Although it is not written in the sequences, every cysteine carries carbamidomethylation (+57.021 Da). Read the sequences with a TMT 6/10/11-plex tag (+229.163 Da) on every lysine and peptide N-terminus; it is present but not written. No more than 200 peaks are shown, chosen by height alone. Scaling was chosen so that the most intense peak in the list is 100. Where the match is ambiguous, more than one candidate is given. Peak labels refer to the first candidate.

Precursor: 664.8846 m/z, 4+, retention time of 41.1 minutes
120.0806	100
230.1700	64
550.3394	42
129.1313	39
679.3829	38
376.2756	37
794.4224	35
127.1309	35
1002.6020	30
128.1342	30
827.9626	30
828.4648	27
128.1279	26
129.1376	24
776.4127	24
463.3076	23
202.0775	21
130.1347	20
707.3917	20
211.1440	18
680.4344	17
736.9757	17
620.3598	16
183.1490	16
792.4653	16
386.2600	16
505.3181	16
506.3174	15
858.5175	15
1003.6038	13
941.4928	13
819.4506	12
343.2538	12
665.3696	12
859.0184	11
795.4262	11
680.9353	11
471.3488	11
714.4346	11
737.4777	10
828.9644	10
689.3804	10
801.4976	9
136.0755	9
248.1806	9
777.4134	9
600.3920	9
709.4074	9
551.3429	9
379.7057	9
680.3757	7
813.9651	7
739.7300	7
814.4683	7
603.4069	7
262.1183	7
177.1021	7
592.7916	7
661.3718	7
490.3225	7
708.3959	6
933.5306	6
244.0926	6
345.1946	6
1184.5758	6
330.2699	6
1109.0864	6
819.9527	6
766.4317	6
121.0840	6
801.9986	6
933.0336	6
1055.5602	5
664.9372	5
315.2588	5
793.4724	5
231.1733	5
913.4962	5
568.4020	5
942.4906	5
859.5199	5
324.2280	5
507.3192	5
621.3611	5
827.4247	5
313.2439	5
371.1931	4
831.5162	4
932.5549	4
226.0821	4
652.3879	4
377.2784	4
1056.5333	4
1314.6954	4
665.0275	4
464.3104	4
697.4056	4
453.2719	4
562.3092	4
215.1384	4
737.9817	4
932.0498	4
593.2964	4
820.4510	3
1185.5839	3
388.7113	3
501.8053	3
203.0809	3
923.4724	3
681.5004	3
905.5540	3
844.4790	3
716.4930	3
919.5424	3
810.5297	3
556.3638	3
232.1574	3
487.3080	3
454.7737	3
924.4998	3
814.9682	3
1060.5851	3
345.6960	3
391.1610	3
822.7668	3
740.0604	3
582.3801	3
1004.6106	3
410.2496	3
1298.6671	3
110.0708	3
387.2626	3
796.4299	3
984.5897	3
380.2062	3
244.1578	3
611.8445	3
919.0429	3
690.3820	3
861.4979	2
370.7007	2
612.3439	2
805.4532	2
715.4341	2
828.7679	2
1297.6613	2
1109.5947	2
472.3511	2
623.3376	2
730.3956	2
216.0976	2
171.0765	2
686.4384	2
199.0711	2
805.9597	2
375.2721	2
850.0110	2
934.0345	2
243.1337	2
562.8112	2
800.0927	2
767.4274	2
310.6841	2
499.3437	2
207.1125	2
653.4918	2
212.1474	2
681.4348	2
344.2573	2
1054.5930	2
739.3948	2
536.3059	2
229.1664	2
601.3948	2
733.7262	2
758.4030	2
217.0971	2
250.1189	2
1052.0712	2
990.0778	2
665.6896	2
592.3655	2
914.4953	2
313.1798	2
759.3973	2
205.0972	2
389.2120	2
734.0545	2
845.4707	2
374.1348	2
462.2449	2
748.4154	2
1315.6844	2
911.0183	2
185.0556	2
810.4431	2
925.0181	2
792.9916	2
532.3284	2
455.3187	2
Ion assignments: y1 376.2756, y2 463.3076, y2++ 232.1574, y3 550.3394, y4 679.3829, y5 792.4653, y6 905.5540, y7 1002.6020, y7++ 501.8053, y8++ 680.4344, y9++ 736.9757, y10++ 801.4976, y11++ 858.5175, y12++ 932.0498, b1 343.2538, b3 620.3598, b4 707.3917, b5 794.4224, b6 941.4928, b8 1184.5758, b9 1297.6613, b10++ 827.9626, b12++ 933.0336, y3-H2O 532.3284, y4-H2O 661.3718, y7-H2O 984.5897, y11-NH3++ 850.0110, b4-H2O 689.3804, b5-H2O 776.4127, b10-NH3++ 819.4506, a1 315.2588, a3 592.3655, a5 766.4317, a6 913.4962, int(PL-CO) 183.1490, int(PL) 211.1440, int(EL-CO) 215.1384, int(NE-CO) 216.0976, int(NE-H2O) 226.0821, int(EL) 243.1337, int(NE) 244.0926, int(FN) 262.1183, int(PLI) 324.2280, int(FNE) 391.1610, int(PLIE) 453.2719, int(KP) 455.3187, int(LK) 471.3488, int(LKP) 568.4020, int(ELK-H2O) 582.3801, int(ELK) 600.3920, int(NELK) 714.4346, imm. F 120.0806, imm. Y 136.0755, cleaved tag 230.1700, reporter ion 127.1309, reporter ion 128.1279, reporter ion 128.1342, reporter ion 129.1313, reporter ion 129.1376, reporter ion 130.1347, imm. F isotope 121.0840, int(PL) isotope 212.1474, cleaved tag isotope 231.1733, b1 isotope 344.2573, y1 isotope 377.2784, y2 isotope 464.3104, int(LK) isotope 472.3511, y3 isotope 551.3429, int(ELK) isotope 601.3948, b3 isotope 621.3611, y8++ isotope 680.9353, y8++ 2nd isotope 681.4348, b4-H2O isotope 690.3820, b4 isotope 708.3959, int(NELK) isotope 715.4341, y9++ isotope 737.4777, y9++ 2nd isotope 737.9817, b5-H2O isotope 777.4134, y5 isotope 793.4724, b5 isotope 795.4262, b5 2nd isotope 796.4299, y10++ isotope 801.9986, b10-NH3++ isotope 819.9527, b10-NH3++ 2nd isotope 820.4510, b10++ isotope 828.4648, b10++ 2nd isotope 828.9644, y11++ isotope 859.0184, y11++ 2nd isotope 859.5199, a6 isotope 914.4953, y12++ isotope 932.5549, b12++ isotope 933.5306, b12++ 2nd isotope 934.0345, b6 isotope 942.4906, y7 isotope 1003.6038, y7 2nd isotope 1004.6106, b8 isotope 1185.5839, b9 isotope 1298.6671
Potential peptides:
1) LYNSSFNELKPLIESSK: 0.99
Modified residues: only the fixed ones | Chemical formula: C113[13C]12H201N24[15N]3O35 | Error: +0.0 ppm | Observed mass: 2655.509 Da | Peptide ends: one end was not made by the enzyme

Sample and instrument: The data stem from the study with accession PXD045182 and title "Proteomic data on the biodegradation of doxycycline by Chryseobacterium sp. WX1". Biological source: Chryseobacterium sp. P567. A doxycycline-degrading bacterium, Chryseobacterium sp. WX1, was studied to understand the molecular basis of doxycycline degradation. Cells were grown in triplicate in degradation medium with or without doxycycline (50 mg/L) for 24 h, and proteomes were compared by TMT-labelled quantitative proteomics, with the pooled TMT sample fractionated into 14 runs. The proteins had been digested by trypsin. The measurements used Orbitrap Exploris 480 as the mass spectrometer and HCD for fragmentation.